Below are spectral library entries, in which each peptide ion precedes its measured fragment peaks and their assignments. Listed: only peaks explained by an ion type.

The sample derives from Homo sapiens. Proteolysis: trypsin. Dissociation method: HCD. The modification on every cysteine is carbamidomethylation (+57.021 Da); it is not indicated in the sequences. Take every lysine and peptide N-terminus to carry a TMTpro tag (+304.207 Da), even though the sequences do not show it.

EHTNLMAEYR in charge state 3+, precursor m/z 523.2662
110.071;1000 "Imm-H", 136.075;235 "Imm-Y"
158.092;101 "y1-17", 175.119;347 "y1"
286.162;268 "b2^2", 305.215;175 "whole tag"
321.155;111 "y2-17", 327.680;235 "b3-18^2"
336.685;119 "b3^2", 338.182;388 "y2"
384.702;181 "b4-18^2", 393.708;223 "b4^2"
406.264;74 "a1", 434.258;602 "b1"
450.250;78 "b5^2", 538.260;279 "y4"
571.316;143 "b2", 669.301;382 "y5"
782.384;194 "y6", 896.428;175 "y7"
997.475;95 "y8"
Chance of being right: 99%